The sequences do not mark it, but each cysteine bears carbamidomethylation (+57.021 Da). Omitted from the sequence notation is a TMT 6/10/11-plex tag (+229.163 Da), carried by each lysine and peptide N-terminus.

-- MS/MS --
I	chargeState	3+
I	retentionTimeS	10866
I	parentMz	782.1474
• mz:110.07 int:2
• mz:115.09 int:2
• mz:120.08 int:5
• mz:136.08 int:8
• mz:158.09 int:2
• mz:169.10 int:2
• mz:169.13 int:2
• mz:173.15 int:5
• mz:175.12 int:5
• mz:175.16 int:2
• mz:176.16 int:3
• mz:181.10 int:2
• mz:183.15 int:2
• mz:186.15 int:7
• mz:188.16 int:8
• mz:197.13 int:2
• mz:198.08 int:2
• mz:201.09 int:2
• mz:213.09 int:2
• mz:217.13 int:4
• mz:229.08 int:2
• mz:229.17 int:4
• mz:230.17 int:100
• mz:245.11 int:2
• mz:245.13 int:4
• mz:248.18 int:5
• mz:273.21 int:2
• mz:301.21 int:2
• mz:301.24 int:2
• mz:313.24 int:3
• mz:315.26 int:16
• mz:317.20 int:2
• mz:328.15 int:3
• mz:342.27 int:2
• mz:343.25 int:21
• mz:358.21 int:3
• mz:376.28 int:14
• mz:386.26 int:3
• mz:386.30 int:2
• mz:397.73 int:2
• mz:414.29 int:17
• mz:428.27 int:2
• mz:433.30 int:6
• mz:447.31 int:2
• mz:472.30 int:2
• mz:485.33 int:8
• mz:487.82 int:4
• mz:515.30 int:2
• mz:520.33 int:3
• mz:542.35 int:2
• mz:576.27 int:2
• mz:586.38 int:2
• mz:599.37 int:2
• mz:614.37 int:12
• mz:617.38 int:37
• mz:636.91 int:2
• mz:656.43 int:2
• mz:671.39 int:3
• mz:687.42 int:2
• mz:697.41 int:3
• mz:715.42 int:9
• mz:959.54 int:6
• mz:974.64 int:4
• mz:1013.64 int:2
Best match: IAAETPFLANLKPSGK (prob. 0.99)
Chemical formula: C100[13C]12H185N22[15N]3O28
Theoretical neutral mass: 2343.4135 Da
Precursor error: +2.9 ppm
Matched intensity: 74%
Measured neutral mass: 2343.420 Da
Assigned peaks:
- Imm-F, 120.08
- internal AE, 201.09
- internal PF-CO, 217.13
- intact tag, 230.17
- internal PF, 245.13
- a1, 315.26
- internal ETP, 328.15
- b1, 343.25
- internal PFL, 358.21
- y1, 376.28
- a2, 386.30
- b2, 414.29
- y2, 433.30
- b3, 485.33
- y5^2, 487.82
- y3, 520.33
- internal KPS, 542.35
- a4, 586.38
- y4-H2O, 599.37
- b4, 614.37
- y4, 617.38
- y8^2, 636.91
- internal ANLK, 656.43
- a5, 687.42
- b5-H2O, 697.41
- b5, 715.42
- b7, 959.54
- y5, 974.64

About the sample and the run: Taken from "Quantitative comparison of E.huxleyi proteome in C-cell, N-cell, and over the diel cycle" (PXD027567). Source species: Emiliania huxleyi. For digestion, trypsin was used. MS instrument: Q Exactive HF | fragmentation: HCD.